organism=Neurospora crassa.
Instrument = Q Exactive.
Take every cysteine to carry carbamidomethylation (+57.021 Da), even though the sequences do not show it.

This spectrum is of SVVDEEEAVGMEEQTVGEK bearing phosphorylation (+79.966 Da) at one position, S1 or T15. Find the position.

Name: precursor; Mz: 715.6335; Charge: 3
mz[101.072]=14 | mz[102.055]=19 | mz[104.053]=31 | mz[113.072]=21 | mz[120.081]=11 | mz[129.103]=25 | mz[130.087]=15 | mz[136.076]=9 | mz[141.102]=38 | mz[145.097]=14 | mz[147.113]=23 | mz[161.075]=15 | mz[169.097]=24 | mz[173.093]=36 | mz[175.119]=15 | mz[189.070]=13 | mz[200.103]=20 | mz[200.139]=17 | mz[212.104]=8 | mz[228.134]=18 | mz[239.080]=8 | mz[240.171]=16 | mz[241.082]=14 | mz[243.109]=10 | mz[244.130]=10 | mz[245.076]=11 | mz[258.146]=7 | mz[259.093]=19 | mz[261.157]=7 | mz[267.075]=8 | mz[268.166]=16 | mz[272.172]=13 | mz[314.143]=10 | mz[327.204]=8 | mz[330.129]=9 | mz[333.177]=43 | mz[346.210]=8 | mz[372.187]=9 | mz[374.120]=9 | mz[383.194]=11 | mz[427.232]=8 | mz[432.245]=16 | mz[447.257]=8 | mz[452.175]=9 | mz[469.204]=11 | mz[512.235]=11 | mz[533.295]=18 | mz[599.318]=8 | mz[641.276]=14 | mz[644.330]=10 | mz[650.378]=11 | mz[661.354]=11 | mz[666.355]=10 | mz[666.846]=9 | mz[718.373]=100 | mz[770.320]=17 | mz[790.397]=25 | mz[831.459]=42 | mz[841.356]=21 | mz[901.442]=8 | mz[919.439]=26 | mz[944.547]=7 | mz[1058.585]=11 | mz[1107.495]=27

site: S1 | peptide: S(+79.97)VVDEEEAVGMEEQTVGEK. Judged by y7 at 790.397, y8 at 919.439 and y10 at 1107.495, the fit is to S1 and not to T15.

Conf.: 0.99
Ions assigned: 101.072 -> Imm-Q, 102.055 -> Imm-E, 104.053 -> Imm-M, 129.103 -> y1-H2O, 130.087 -> y1-NH3, 147.113 -> y1, 169.097 -> b2-H3PO4, 228.134 -> internal-AVG, 239.080 -> a2, 258.146 -> y2-H2O, 267.075 -> b2, 268.166 -> b3-H3PO4, 330.129 -> internal-EEA, 333.177 -> y3, 374.120 -> internal-DEE, 383.194 -> b4-H3PO4, 432.245 -> y4, 512.235 -> b5-H3PO4, 533.295 -> y5, 641.276 -> b6-H3PO4, 644.330 -> y6-NH3, 661.354 -> y6, 770.320 -> b7-H3PO4, 790.397 -> y7, 841.356 -> b8-H3PO4, 919.439 -> y8, 1107.495 -> y10